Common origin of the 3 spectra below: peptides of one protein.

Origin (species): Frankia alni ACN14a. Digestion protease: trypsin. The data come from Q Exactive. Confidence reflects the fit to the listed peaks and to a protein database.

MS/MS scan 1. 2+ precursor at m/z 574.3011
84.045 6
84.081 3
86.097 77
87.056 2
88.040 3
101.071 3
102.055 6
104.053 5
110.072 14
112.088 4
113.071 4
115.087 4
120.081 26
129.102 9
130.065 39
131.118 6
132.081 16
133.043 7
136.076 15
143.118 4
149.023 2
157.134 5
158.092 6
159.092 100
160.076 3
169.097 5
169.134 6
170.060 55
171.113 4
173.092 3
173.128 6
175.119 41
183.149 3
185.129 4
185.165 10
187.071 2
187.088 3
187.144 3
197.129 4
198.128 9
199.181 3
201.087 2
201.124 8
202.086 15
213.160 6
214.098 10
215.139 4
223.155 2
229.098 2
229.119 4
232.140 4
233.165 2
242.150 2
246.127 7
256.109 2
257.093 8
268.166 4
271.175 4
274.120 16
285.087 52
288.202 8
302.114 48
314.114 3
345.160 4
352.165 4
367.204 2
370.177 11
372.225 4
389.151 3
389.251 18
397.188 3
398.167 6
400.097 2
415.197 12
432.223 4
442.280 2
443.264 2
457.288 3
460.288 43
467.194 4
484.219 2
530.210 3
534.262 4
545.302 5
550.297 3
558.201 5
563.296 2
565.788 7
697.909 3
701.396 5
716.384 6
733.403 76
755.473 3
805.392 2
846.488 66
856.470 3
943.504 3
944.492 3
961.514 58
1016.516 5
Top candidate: WDLC(cam)LATLR
Est. probability: 0.99
Matched peaks:
ion	m/z
immonium L/I	86.10
immonium D	88.04
immonium R-NH3	112.09
immonium C(cam)	133.04
internal-LA-CO	157.13
y1-NH3	158.09
immonium W	159.09
internal-AT	173.09
y1	175.12
internal-LA	185.13
internal-TL-CO	187.14
internal-TL-H2O	197.13
internal-DL-CO	201.12
internal-TL	215.14
internal-DL	229.12
y2-NH3	271.18
a2	274.12
y2	288.20
b2	302.11
internal-C(cam)LA	345.16
y6(2+)	367.20
y3-NH3	372.23
internal-DLC(cam)	389.15
y3	389.25
b3-H2O	397.19
b3	415.20
y4-H2O	442.28
y4-NH3	443.26
y4	460.29
p-NH3(2+)	565.79
y6	733.40
y7	846.49
y8-H2O	943.50
y8-NH3	944.49
y8	961.51

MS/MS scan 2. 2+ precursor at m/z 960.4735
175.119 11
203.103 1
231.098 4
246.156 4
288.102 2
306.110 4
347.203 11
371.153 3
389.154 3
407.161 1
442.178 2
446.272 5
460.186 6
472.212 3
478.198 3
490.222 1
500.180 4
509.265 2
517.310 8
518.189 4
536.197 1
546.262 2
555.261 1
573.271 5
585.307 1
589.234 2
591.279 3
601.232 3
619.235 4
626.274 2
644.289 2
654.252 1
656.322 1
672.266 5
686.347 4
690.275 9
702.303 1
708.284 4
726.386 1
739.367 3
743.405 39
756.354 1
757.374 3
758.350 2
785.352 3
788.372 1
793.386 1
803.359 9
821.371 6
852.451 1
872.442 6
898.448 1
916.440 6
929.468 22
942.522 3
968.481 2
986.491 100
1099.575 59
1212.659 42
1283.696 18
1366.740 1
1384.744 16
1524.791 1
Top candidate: TETGM(ox)TALLGGEPEAVTAR
Est. probability: 0.99
Matched peaks:
ion	m/z
y1	175.12
a2	203.10
b2	231.10
y2	246.16
internal-TGM(ox)-H2O	288.10
internal-TGM(ox)	306.11
y3	347.20
b4-H2O	371.15
internal-TGM(ox)T	407.16
y4	446.27
y5	517.31
b5-H2O	518.19
b5	536.20
b6-H2O	619.24
b7-CH4SO	644.29
b7-H2O	690.28
b7	708.28
y7	743.41
b8-CH4SO	757.37
b8-H2O	803.36
b8	821.37
y8	872.44
b9-H2O	916.44
y9	929.47
y10-H2O	968.48
y10	986.49
y11	1099.58
y12	1212.66
y13	1283.70
y14-H2O	1366.74
y14	1384.74

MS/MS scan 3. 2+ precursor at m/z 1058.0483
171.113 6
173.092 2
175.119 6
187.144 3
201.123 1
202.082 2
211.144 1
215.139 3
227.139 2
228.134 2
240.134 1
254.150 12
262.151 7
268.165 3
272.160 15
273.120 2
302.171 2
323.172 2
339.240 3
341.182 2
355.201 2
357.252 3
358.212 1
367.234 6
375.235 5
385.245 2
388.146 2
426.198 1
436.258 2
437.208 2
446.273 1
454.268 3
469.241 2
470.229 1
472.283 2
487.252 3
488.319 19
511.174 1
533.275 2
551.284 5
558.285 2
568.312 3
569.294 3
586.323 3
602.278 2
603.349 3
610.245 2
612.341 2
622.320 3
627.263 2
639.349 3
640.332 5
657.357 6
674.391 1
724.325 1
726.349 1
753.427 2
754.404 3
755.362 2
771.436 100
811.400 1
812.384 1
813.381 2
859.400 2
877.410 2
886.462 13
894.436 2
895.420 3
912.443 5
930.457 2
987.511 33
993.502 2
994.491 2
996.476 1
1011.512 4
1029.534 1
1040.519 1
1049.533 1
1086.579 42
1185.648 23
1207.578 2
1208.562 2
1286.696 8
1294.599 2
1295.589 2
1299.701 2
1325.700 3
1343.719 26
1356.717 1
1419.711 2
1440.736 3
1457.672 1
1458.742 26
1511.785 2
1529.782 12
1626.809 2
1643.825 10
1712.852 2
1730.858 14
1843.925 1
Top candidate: VATLSNADGTVVTDPADLLSR
Est. probability: 0.99
Matched peaks:
ion	m/z
b2	171.11
internal-AT	173.09
y1	175.12
internal-TL-CO	187.14
internal-LS	201.12
internal-SN	202.08
internal-TL	215.14
b3-H2O	254.15
y2	262.15
b3	272.16
internal-SNA	273.12
internal-TLS	302.17
a4	357.25
y3-NH3	358.21
b4-H2O	367.23
y3	375.24
b4	385.25
internal-SNAD	388.15
b5-H2O	454.27
y4	488.32
b6-H2O	568.31
b6-NH3	569.29
b6	586.32
y5	603.35
b7-H2O	639.35
b7-NH3	640.33
b7	657.36
y7-H2O	753.43
y7-NH3	754.40
b8-NH3	755.36
y7	771.44
b9-H2O	811.40
b9-NH3	812.38
y8	886.46
b10-H2O	912.44
b10	930.46
y9	987.51
b11-H2O	1011.51
p-NH3(2+)	1049.53
y10	1086.58
y11	1185.65
y12	1286.70
y13-H2O	1325.70
y13	1343.72
y14-H2O	1440.74
y14	1458.74
y15	1529.78
y16-NH3	1626.81
y16	1643.83
y17-H2O	1712.85
y17	1730.86
y18	1843.93
Another precursor seems to contribute: DGEPLFYSPNGYGGLSDTAR (2+, m/z 1058.49): y10 996.48, y12 1207.58, y13 1294.60, y14 1457.67

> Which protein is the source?
[acyl-carrier-protein] S-malonyltransferase (FRAAL5668, Q0RE14).

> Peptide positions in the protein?
TETGMTALLGGEPEAVTAR (129-147), VATLSNADGTVVTDPADLLSR (221-241), WDLCLATLR (252-260).

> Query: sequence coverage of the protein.
49 of 341 amino acid residues (14%).